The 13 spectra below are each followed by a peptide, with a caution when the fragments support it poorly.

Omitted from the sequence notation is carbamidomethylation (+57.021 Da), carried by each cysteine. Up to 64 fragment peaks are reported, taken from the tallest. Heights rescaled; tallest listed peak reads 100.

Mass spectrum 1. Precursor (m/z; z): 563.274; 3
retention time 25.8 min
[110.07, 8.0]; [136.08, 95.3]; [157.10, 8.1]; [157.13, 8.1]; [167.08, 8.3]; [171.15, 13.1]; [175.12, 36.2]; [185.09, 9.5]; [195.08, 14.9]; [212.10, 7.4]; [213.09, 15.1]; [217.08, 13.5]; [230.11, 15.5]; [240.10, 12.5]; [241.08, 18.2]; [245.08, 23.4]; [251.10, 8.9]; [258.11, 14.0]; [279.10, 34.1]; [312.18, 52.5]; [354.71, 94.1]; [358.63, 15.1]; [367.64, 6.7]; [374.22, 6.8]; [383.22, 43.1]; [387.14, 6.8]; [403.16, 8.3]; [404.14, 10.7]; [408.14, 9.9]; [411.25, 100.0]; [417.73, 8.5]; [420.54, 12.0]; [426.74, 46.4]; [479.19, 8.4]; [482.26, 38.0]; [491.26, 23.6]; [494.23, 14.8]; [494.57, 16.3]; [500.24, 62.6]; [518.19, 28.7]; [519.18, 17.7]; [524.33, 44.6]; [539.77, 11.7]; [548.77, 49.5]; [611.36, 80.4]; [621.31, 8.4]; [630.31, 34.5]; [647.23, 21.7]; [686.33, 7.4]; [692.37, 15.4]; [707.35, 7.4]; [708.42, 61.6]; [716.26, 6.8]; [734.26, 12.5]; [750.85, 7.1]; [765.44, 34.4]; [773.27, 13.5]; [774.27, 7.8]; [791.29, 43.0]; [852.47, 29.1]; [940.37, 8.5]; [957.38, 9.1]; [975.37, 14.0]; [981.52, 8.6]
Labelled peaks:
y1 +R	175.12
y2 +H	312.18
y3 +V	411.25
y4 +I	524.33
y5 +S	611.36
y6 +P	708.42
y6(2+)	354.71
y7 +G	765.44
y7(2+)	383.22
y8 +S	852.47
y8(2+)	426.74
y9 +E	981.52
y9(2+)	491.26
y10(2+) +D	548.77
y11(2+) +Y	630.31
y11(3+)	420.54
y7-H2O(2+)	374.22
y8-H2O(2+)	417.73
y9-H2O(2+)	482.26
y10-H2O(2+)	539.77
PS-CO internal	157.10
PS-H2O internal	167.08
PS internal	185.09
ES internal	217.08
QE-CO internal	230.11
QE-H2O internal	240.10
DE internal	245.08
YD-CO internal	251.10
QE internal	258.11
YD internal	279.10
EYD internal	408.14
imm(H)	110.07
imm(Y)	136.08
What it could be:
* (carb)-KQEYDESGPSIVHR	very high, 99%
PTMs: carbamylation on the N-terminus

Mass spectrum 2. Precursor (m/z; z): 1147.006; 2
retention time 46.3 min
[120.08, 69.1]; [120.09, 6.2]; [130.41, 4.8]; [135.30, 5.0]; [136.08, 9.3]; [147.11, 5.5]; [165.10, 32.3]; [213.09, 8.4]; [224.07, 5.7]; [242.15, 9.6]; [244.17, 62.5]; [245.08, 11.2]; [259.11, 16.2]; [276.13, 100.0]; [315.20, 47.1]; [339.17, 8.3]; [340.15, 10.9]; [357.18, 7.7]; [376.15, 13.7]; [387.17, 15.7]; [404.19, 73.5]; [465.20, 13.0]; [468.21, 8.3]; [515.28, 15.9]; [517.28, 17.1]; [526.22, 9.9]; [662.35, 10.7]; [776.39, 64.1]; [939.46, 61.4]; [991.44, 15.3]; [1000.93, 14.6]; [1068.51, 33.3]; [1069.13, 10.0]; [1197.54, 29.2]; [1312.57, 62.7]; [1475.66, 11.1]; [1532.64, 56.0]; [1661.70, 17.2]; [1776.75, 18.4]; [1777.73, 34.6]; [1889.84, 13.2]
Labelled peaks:
y1 +K	147.11
y2 +P	244.17
y3 +A	315.20
y5 +AE	515.28
y6 +F	662.35
y8 +GG	776.39
y9 +Y	939.46
y10 +E	1068.51
y11 +E	1197.54
y12 +D	1312.57
y13 +Y	1475.66
y14 +G	1532.64
y15 +E	1661.70
y16 +D	1776.75
y17 +L	1889.84
b2 +FQ	276.13
b3 +Q	404.19
b4 +L	517.28
y18-NH3(2+)	1000.93
b2-NH3	259.11
b3-NH3	387.17
QL internal	242.15
DE internal	245.08
QLD internal	357.18
imm(F)	120.08
imm(Y)	136.08
What it could be:
* FQQLDEGYDEEYGGFAEAPK	very high, 99%
PTMs: none

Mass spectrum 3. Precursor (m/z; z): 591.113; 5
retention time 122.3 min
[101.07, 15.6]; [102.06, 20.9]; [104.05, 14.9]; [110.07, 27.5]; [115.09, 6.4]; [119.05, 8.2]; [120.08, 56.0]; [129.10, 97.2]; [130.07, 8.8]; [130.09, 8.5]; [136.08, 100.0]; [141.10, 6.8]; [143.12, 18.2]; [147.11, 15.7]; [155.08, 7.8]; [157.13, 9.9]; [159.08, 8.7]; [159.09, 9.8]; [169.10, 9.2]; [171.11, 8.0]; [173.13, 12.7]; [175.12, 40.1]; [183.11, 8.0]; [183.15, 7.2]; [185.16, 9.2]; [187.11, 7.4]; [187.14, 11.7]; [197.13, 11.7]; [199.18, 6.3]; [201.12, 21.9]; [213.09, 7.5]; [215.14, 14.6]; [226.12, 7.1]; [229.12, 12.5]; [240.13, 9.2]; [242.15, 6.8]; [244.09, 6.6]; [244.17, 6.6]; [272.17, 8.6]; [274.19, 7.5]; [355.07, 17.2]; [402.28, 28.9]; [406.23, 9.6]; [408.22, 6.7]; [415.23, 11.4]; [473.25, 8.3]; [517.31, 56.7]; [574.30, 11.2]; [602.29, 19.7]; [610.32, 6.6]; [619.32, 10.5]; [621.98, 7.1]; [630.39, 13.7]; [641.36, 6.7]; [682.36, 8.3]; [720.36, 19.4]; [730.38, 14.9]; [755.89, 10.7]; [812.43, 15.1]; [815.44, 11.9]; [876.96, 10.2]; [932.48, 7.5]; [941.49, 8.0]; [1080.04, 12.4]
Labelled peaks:
y1 +R	175.12
y2 +V	274.19
y3 +K	402.28
y4 +D	517.31
y5 +I	630.39
y10(2+)	641.36
y12(2+) +ND	755.89
y13(2+) +L	812.43
y14(2+) +E	876.96
b4	473.25
b5 +E	602.29
b6 +K	730.38
b7(2+) +V	415.23
b17(3+)	682.36
b18(2+) +N	1080.04
b18(3+)	720.36
y15-NH3(2+)	932.48
b7-H2O(2+)	406.23
a5	574.30
VE-CO internal	201.12
VE internal	229.12
LQ internal	242.15
NE internal	244.09
imm(Q)	101.07
imm(E)	102.06
imm(F)	120.08
imm(Y)	136.08
What it could be:
* TRTNEKVELQELNDRFANYIDKVR	very high, 99%
PTMs: none

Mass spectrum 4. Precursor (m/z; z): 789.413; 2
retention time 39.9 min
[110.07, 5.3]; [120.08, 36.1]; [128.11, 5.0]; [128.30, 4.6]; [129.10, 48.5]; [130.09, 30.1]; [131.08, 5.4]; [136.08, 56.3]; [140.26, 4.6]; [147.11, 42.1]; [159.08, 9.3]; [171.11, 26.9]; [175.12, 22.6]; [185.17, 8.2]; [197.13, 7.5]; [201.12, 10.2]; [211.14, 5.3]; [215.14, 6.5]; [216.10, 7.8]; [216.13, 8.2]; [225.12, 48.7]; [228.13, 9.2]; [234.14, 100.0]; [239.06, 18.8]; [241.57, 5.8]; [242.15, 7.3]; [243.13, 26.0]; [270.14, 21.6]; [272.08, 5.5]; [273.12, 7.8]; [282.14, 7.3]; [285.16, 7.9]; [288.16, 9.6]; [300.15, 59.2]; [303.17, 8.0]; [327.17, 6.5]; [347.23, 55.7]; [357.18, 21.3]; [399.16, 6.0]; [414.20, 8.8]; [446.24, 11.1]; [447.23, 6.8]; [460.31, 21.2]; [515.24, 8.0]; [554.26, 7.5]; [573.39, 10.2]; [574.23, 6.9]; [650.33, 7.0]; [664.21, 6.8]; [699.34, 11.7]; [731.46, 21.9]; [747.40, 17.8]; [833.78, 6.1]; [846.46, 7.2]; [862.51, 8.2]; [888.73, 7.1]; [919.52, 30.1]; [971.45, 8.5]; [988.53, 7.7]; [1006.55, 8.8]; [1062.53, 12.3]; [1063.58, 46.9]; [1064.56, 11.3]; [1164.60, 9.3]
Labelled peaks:
y1 +K	147.11
y2 +S	234.14
y3 +L	347.23
y4 +L	460.31
y5 +L	573.39
y7 +GT	731.46
y8 +M	862.51
y9 +G	919.52
y10 +S	1006.55
y11 +G	1063.58
b2 +(ac)-SL	243.13
b3 +G	300.15
b4 +G	357.18
b5 +G	414.20
b6 +T	515.24
y1-H2O	129.10
y1-NH3	130.09
y2-H2O	216.13
y10-H2O	988.53
b2-H2O	225.12
b3-H2O	282.14
b7-H2O	554.26
a2	215.14
GT-CO internal	131.08
GT internal	159.08
LG internal	171.11
LS internal	201.12
GGT internal	216.10
LGG internal	228.13
GGGT internal	273.12
LGGG internal	285.16
What it could be:
* (ac)-SLGGGTGSGMGTLLLSK	low, 50%
* (ac)-SLGGGTGSGMGTLLISK	low, 50%
Leucine and isoleucine cannot be told apart here.

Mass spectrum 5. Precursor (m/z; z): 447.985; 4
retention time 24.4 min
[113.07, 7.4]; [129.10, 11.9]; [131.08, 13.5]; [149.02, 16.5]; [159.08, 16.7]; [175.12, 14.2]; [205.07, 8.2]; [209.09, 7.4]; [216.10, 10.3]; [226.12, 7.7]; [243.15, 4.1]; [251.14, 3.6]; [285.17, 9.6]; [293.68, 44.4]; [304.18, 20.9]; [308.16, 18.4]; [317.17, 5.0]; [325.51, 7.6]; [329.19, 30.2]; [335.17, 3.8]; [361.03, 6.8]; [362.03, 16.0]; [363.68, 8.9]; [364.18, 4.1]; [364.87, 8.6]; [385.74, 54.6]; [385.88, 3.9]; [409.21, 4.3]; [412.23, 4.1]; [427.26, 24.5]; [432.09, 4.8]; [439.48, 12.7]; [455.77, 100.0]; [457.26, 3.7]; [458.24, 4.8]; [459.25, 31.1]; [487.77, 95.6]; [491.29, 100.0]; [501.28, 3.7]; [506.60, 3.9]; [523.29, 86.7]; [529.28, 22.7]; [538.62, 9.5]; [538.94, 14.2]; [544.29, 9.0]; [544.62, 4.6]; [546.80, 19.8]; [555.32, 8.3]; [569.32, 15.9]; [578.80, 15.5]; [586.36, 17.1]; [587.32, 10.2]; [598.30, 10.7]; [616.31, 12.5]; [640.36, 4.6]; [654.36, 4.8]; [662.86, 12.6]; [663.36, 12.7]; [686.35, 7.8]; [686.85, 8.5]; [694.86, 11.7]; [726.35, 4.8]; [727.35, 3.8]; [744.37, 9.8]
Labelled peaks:
y1 +R	175.12
y5(2+)	293.68
y6(2+) +A	329.19
y7(2+) +L	385.74
y8(2+) +M(ox)	459.25
y9(2+) +G	487.77
y9(3+)	325.51
y10(2+) +A	523.29
y11(2+) +Q	587.32
y14(2+) +GAS	694.86
y16(3+) +NK	544.29
b2 +GT	159.08
b5 +NKG	458.24
b6 +A	529.28
b7 +S	616.31
b8 +Q	744.37
b17(3+)	538.94
y5-NH3	569.32
y5-NH3(2+)	285.17
y6-NH3	640.36
y8-CH4SO(2+)	427.26
y9-CH4SO(2+)	455.77
y10-CH4SO(2+)	491.29
y11-CH4SO(2+)	555.32
y11-NH3(2+)	578.80
y14-CH4SO(2+)	662.86
y14-NH3(2+)	686.35
b7-H2O	598.30
b8-H2O	726.35
b8-NH3	727.35
b8-H2O(2+)	363.68
b8-NH3(2+)	364.18
a2	131.08
a6	501.28
GM(ox) internal	205.07
TN internal	216.10
APG internal	226.12
NK internal	243.15
y14-CH4SO(2+) iso1	663.36
y14-NH3(2+) iso1	686.85
What it could be:
* GTNKGASQAGM(ox)LAPGTRR	very high, 99%
PTMs: oxidation on M11

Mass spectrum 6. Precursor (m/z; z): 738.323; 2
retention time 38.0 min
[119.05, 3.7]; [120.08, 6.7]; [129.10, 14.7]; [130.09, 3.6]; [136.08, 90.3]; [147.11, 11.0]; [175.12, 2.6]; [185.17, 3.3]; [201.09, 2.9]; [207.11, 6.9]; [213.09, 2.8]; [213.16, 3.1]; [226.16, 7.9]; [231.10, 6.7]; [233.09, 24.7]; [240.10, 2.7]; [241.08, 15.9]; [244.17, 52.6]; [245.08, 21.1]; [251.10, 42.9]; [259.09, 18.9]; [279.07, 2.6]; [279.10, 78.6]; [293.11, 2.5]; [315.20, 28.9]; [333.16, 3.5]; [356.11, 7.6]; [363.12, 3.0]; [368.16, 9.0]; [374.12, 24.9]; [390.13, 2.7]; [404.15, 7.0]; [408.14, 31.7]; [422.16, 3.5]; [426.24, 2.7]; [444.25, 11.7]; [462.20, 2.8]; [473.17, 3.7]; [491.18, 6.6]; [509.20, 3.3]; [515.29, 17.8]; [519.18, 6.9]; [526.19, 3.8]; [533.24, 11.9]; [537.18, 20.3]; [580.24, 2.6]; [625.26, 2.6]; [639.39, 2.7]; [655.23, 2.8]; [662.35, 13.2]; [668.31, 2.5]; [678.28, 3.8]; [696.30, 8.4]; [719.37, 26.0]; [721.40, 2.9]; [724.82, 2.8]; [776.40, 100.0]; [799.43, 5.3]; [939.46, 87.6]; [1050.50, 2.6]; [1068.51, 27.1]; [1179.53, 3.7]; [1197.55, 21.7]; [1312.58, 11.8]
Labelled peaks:
y1 +K	147.11
y2 +P	244.17
y3 +A	315.20
y4 +E	444.25
y5 +A	515.29
y6 +F	662.35
y7 +G	719.37
y8 +G	776.40
y9 +Y	939.46
y10 +E	1068.51
y11 +E	1197.55
y12 +D	1312.58
b2 +YD	279.10
b3 +E	408.14
b4 +E	537.18
y1-H2O	129.10
y1-NH3	130.09
y2-H2O	226.16
y4-H2O	426.24
y10-H2O	1050.50
y11-H2O	1179.53
b3-H2O	390.13
b4-H2O	519.18
a2	251.10
AE internal	201.09
EE-CO internal	231.10
EE-H2O internal	241.08
DE internal	245.08
EE internal	259.09
EY internal	293.11
GGFA internal	333.16
DEE-H2O internal	356.11
DEE internal	374.12
EEY-H2O internal	404.15
EEY internal	422.16
imm(F)	120.08
imm(Y)	136.08
What it could be:
* YDEEYGGFAEAPK	very high, 99%
PTMs: none

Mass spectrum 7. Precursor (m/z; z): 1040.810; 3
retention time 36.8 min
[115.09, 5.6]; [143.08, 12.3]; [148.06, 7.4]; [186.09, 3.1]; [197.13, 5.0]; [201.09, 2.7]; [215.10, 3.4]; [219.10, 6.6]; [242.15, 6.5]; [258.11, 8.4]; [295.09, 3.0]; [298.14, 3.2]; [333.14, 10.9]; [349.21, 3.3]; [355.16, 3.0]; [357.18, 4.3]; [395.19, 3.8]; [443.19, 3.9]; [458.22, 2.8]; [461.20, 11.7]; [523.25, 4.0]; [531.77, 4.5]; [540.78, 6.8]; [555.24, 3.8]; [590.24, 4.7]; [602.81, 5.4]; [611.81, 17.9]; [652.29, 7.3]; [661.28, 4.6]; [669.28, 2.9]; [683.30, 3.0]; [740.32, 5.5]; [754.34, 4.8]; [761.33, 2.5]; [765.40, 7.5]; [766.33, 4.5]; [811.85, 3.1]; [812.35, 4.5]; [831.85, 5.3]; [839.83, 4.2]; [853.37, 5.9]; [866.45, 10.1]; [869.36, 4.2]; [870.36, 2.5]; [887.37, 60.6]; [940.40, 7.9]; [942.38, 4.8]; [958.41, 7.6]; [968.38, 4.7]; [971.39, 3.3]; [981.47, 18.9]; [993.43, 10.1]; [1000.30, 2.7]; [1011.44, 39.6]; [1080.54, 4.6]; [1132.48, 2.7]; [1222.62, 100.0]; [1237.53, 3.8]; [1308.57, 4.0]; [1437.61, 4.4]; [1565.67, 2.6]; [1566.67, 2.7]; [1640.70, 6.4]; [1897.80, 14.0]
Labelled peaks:
y1 +E	148.06
y2 +A	219.10
y4 +GG	333.14
y5 +Q	461.20
y6 +E	590.24
y7 +A	661.28
y9 +PE	887.37
y10 +A	958.41
y12 +SS	1132.48
y17	1640.70
y20 +AAD	1897.80
y2-H2O	201.09
y3-H2O	258.11
y5-H2O	443.19
y9-H2O	869.36
y10-H2O	940.40
GGA internal	186.09
PAE internal	298.14
AADP internal	355.16
PPAE internal	395.19
PEAEQ internal	555.24
What it could be:
* NPKPQDGKETKAADPPAENSSAPEAEQGGAE	high, 90%
PTMs: none

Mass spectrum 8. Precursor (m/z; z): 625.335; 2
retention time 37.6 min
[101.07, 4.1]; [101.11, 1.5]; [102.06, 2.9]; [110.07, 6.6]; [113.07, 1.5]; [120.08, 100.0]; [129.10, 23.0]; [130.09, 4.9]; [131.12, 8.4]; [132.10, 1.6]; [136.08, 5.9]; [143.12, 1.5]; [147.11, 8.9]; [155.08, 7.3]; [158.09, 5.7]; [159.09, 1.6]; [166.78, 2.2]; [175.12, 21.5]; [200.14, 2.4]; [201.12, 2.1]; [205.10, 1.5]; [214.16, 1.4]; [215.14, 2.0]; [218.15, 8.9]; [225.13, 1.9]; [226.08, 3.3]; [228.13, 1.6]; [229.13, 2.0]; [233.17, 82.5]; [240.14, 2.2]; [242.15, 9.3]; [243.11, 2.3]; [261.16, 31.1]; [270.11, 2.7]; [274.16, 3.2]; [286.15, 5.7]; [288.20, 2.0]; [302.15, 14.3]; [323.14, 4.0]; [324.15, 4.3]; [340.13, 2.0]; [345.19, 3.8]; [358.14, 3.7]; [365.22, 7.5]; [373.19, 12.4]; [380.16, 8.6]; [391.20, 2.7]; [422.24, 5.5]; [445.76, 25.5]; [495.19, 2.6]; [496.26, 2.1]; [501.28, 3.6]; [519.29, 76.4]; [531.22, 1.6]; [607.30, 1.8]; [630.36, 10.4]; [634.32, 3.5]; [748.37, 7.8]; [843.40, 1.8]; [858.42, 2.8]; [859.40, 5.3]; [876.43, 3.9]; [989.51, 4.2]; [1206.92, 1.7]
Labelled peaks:
y1 +K	147.11
y2 +A	218.15
y3 +F	365.22
y4 +G	422.24
y5 +P	519.29
y6 +D	634.32
y7 +N	748.37
y8 +Q	876.43
y9 +L	989.51
b2 +LF	261.16
y1-H2O	129.10
y1-NH3	130.09
y2-H2O	200.14
y2-NH3	201.12
y8-NH3	859.40
a2	233.17
PG internal	155.08
GF internal	205.10
LQ-CO internal	214.16
LQ internal	242.15
QN internal	243.11
DPG internal	270.11
PGF internal	302.15
QND internal	358.14
PGFA internal	373.19
imm(Q)	101.07
imm(K)	101.11
imm(F)	120.08
What it could be:
* LFLQNDPGFAK	very high, 99%
PTMs: none

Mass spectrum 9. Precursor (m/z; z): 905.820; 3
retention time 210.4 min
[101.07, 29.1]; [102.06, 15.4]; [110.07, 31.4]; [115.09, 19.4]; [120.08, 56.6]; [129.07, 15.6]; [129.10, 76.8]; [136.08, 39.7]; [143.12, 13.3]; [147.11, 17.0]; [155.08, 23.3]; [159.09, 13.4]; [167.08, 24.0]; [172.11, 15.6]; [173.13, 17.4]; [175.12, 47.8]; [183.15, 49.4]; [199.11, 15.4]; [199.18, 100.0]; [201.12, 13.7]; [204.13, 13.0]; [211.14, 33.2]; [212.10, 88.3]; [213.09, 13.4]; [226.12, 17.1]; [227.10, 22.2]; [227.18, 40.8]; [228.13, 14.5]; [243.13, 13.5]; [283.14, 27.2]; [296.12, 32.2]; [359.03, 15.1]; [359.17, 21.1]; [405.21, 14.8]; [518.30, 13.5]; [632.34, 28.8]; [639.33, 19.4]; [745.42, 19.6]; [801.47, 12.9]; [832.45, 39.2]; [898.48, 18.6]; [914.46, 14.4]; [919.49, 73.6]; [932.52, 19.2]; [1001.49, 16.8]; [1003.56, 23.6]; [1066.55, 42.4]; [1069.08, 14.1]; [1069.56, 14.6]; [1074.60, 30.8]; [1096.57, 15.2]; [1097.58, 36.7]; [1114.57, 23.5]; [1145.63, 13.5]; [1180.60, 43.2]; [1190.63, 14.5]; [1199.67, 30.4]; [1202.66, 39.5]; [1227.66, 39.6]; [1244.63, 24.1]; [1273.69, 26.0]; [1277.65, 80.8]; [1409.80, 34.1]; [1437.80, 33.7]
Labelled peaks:
y3 +RET	405.21
y4 +L	518.30
y5 +N	632.34
y6 +L	745.42
y7 +S	832.45
y8 +S	919.49
y9 +F	1066.55
y10 +N	1180.60
y11 +P	1277.65
y11(2+)	639.33
y22(2+)	1244.63
b2 +LL	227.18
b8	914.46
b10 +IS	1114.57
b11 +L	1227.66
b13 +PL	1437.80
b16(2+) +PNF	898.48
y1-H2O	102.06
b10-H2O	1096.57
a2	199.18
a11	1199.67
a13	1409.80
IS-CO internal	173.13
LP-CO internal	183.15
IS internal	201.12
LP internal	211.14
PN internal	212.10
LN internal	228.13
PNF internal	359.17
imm(F)	120.08
What it could be:
* LLEGEESRISLPLPNFSSLNLRET isolated at M+1	high, 90%
PTMs: none

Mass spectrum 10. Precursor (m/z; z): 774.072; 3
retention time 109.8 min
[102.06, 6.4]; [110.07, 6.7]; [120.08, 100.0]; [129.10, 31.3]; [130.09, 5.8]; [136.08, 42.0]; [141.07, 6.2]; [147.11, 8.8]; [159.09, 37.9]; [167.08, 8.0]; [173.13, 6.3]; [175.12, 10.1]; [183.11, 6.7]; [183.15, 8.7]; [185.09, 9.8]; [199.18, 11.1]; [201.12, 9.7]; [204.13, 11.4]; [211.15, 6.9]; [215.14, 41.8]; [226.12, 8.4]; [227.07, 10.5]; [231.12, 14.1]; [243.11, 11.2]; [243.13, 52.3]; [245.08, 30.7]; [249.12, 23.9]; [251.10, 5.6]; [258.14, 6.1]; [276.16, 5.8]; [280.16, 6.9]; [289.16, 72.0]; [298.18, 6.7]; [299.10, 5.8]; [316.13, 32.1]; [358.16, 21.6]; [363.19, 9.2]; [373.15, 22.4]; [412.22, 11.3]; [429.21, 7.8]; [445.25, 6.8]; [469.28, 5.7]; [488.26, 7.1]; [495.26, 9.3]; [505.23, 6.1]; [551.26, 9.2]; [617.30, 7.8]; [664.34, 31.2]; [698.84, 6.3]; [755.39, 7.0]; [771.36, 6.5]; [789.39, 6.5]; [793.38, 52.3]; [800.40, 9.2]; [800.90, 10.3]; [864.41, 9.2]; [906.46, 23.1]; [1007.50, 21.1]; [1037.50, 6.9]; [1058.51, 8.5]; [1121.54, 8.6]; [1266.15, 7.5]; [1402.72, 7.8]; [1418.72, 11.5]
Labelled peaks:
y1 +R	175.12
y2 +N	289.16
y4 +FD	551.26
y5 +L	664.34
y6 +E	793.38
y7 +L	906.46
y8 +T	1007.50
y9 +N	1121.54
y12 +PSL	1418.72
b2 +IE	243.13
y8-H2O(2+)	495.26
b8-NH3	771.36
a2	215.14
PS-H2O internal	167.08
SL-CO internal	173.13
SL-H2O internal	183.11
LP-CO internal	183.15
PS internal	185.09
SL internal	201.12
LP internal	211.15
LPS-H2O internal	280.16
LPS internal	298.18
PSLN internal	412.22
imm(E)	102.06
imm(F)	120.08
What it could be:
* IEVGAFNGLPSLNTLELFDNR isolated at M+1	high, 90%
PTMs: none

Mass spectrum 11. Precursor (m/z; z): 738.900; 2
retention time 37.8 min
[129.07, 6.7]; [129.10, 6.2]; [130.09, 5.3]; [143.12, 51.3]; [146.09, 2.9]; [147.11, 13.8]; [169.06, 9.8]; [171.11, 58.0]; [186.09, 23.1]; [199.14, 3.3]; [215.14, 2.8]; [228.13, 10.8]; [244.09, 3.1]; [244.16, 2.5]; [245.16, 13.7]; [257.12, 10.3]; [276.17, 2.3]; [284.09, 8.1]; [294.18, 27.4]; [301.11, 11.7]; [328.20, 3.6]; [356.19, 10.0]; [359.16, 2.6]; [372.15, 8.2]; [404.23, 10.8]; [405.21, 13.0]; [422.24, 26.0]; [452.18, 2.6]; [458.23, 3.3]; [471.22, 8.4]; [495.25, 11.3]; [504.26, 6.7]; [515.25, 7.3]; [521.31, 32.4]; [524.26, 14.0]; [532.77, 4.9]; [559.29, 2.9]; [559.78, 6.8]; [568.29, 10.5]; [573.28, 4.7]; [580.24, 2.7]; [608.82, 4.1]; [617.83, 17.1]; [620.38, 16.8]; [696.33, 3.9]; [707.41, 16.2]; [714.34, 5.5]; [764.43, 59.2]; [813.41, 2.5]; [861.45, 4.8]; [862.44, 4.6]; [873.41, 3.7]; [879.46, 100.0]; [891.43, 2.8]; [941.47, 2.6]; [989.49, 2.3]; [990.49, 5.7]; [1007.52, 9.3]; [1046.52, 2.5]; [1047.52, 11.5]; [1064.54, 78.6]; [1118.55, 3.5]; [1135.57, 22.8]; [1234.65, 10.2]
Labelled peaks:
y1 +K	147.11
y2 +F	294.18
y3 +Q	422.24
y4 +V	521.31
y5 +V	620.38
y6 +S	707.41
y7 +G	764.43
y8 +D	879.46
y9 +Q	1007.52
y9(2+)	504.26
y10 +G	1064.54
y10(2+)	532.77
y11 +A	1135.57
y11(2+)	568.29
y12 +V	1234.65
y12(2+)	617.83
y1-H2O	129.10
y1-NH3	130.09
y2-H2O	276.17
y3-H2O	404.23
y3-NH3	405.21
y8-H2O	861.45
y9-NH3	990.49
y9-H2O(2+)	495.25
y10-H2O	1046.52
y10-NH3	1047.52
y10-NH3(2+)	524.26
y11-NH3	1118.55
y11-H2O(2+)	559.29
y11-NH3(2+)	559.78
y12-H2O(2+)	608.82
AG internal	129.07
VA-CO internal	143.12
VA internal	171.11
GQ internal	186.09
VV internal	199.14
VQ internal	228.13
QD internal	244.09
AGQ internal	257.12
GQD internal	301.11
VAGQ internal	356.19
DGSV internal	359.16
AGQD internal	372.15
What it could be:
* LKVAGQDGSVVQFK isolated at M+1	high, 90%
PTMs: none

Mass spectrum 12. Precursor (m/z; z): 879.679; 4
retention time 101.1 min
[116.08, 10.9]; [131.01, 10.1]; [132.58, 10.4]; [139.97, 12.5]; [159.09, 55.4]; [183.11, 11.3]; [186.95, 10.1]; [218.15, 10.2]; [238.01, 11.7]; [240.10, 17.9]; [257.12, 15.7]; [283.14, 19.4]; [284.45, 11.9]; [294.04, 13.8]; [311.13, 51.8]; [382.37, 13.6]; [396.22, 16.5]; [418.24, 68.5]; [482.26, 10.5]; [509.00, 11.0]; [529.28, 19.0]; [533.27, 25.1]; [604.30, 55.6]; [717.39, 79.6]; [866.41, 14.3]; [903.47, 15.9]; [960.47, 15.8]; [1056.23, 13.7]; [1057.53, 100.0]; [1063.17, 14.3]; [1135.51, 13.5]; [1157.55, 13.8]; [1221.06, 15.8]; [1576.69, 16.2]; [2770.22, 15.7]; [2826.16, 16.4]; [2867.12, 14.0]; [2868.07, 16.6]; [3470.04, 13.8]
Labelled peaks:
y4	418.24
y5 +D	533.27
y6 +A	604.30
y7 +L	717.39
y8 +W	903.47
y9 +G	960.47
y10 +P	1057.53
y10(2+)	529.28
y29(3+)	1063.17
b3 +QGA	257.12
b3-NH3	240.10
b4-NH3	311.13
b23-NH3(2+)	1221.06
imm(W)	159.09
What it could be:
* QGAALASVGQLHLAWHEGLDQCDPGWLADGSVR isolated at M+1	high, 90%
PTMs: only the fixed ones

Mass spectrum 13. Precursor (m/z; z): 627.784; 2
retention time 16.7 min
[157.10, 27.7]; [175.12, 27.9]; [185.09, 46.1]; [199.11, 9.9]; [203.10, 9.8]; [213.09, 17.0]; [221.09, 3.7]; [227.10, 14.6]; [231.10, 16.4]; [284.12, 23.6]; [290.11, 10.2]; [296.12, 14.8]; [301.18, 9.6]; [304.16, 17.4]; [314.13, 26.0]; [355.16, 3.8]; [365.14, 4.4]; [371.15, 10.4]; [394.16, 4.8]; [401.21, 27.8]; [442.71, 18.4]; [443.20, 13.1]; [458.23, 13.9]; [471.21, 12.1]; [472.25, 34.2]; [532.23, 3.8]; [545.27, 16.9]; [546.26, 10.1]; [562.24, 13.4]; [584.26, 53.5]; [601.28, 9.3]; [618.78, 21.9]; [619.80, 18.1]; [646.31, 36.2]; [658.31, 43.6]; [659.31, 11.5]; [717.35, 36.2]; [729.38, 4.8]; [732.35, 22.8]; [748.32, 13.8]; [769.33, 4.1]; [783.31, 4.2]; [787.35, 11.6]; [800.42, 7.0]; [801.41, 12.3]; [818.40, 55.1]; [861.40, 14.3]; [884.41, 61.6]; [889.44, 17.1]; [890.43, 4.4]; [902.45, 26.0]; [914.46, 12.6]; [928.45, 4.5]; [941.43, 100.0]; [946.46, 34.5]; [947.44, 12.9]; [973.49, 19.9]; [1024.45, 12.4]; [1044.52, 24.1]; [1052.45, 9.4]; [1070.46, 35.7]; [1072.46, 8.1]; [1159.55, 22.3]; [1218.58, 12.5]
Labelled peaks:
y1 +R	175.12
y2 +E	304.16
y3 +P	401.21
y4 +A	472.25
y5 +E	601.28
y6 +G	658.31
y7 +E	787.35
y8 +P	884.41
y8(2+)	442.71
y9 +G	941.43
y10 +E	1070.46
y11(2+) +P	584.26
b2 +SP	185.09
b3 +E	314.13
b4 +G	371.15
b8	783.31
y10-H2O	1052.45
b3-H2O	296.12
a2	157.10
precursor-H2O(2+)	618.78
PE-CO internal	199.11
PE internal	227.10
PEG internal	284.12
What it could be:
* SPEGPEGEAPER	very high, 99%
PTMs: none

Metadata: The sample was sourced from Homo sapiens. Method used for fragmentation: HCD.